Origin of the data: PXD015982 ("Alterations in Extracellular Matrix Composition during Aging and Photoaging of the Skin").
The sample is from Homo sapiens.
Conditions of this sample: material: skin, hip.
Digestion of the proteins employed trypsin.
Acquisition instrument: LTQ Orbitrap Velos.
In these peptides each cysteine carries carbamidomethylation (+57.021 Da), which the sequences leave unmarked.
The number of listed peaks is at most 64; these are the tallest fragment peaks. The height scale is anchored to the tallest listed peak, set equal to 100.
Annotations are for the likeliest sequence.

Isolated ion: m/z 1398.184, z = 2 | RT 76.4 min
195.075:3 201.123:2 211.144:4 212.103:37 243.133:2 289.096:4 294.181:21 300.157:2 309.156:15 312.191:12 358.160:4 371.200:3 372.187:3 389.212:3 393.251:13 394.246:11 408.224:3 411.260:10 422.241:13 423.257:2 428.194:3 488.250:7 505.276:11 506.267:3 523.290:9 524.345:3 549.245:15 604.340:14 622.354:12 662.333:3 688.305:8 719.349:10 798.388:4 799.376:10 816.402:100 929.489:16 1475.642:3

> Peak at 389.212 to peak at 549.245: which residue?
Gap: 160.033 | Match: cysteine (C) with carbamidomethylation | Residue mass: 160.031

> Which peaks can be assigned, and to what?
389.212 y4, 549.245 y5, 662.333 y6, 719.349 y7, 816.402 y8, 929.489 y9, 1475.642 y13, 212.103 b2, 309.156 b3, 422.241 b4, 523.290 b5, 622.354 b6, 372.187 y4-NH3, 799.376 y8-NH3, 195.075 b2-NH3, 505.276 b5-H2O, 506.267 b5-NH3, 604.340 b6-H2O, 394.246 a4, 201.123 int(TV), 211.144 int(PI), 243.133 int(LE), 289.096 int(CQ), 294.181 int(PIT-H2O), 312.191 int(PIT), 358.160 int(LED), 411.260 int(PITV), 428.194 int(PGLC), 524.345 int(PITVI)

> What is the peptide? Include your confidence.
PNPITVILEDIDECQELPGLCQGGK, probability 0.99